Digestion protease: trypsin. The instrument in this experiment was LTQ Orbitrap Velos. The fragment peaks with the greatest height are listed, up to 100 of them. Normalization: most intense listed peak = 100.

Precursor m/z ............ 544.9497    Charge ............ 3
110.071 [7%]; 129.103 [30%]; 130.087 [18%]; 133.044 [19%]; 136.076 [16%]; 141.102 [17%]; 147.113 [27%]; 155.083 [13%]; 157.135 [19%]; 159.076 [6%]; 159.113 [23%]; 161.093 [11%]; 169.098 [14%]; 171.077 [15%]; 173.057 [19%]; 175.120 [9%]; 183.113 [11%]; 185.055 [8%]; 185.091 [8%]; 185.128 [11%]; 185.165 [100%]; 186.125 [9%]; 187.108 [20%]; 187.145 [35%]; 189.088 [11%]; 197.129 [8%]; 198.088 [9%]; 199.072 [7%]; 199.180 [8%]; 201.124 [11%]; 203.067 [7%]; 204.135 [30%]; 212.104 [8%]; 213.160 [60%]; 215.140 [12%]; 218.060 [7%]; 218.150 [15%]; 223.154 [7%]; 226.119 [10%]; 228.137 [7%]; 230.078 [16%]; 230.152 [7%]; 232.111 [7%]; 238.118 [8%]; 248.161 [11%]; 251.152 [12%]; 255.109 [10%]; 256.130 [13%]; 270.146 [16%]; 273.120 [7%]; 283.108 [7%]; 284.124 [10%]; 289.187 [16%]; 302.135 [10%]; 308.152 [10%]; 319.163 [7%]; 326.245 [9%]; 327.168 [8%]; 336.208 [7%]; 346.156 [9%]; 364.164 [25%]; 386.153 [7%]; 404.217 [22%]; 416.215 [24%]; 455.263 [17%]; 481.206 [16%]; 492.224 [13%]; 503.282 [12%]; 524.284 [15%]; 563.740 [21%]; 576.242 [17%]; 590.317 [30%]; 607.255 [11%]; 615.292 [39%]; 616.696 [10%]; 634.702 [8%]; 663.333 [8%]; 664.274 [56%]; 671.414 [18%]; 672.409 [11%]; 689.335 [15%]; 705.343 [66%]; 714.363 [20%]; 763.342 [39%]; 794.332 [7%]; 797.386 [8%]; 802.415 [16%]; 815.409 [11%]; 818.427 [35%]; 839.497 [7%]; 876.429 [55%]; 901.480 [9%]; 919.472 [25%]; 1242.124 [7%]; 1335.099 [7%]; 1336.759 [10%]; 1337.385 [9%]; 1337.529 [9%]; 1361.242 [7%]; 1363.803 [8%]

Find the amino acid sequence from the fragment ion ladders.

Precursor neutral mass is 1631.827 Da (m/z 544.9497, charge state 3+).

y series, reading in from the C-terminus, initial value water plus a proton (19.018):
y1 147.113: +128.095 = K
y2 218.150: +71.037 = A
y3 289.187: +71.037 = A
y4 404.217: +115.030 = D
y5 503.282: +99.065 = V
y6 590.317: +87.035 = S
y7 705.343: +115.026 = D
y8 818.427: +113.084 = L/I
y9 919.472: +101.045 = T
What remains between the final y ion and the whole peptide (MH+)? 713.36 = an unresolved gap

b ladder, read from the N-terminal end, beginning with a proton (1.007):
b2 230.152: +229.145 = a gap that may be K + T (this step gives no order)
b(n) 455.263: +225.111 = a gap that may be P + Q (this step gives no order)
b(n) 615.292: +160.029 = C(+57.02)
b(n) 714.363: +99.071 = V
b(n) 815.409: +101.046 = T

Putting the steps together: [229.145][225.111]C[+57.0215]VTLDSVDAAK. This is not a full sequence. Read L as L or I.

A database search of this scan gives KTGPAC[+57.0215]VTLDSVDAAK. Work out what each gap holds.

The gap of 229.145 is KT, calculated 229.143.
The gap of 225.111 is GPA, calculated 225.111.
The whole peptide comes to 1631.819 Da, against 1631.827 measured.

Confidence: 99%
Identified fragments: y1 147.113; y2 218.150; y3 289.187; y4 404.217; y5 503.282; y6 590.317; y7 705.343; y8 818.427; y9 919.472; b2 230.152; b5 455.263; b5^2 228.137; b6 615.292; b6^2 308.152; b7 714.363; b8 815.409; y1-H2O 129.103; y1-NH3 130.087; y2-NH3 201.124; b3-NH3 270.146; internal GPA 226.119; internal TGP-H2O 238.118; internal TGP 256.130; internal DSV-H2O 284.124; internal DSV 302.135; internal TGPA 327.168; internal GPAC[+57.0215] 386.153; imm. C(cam) 133.044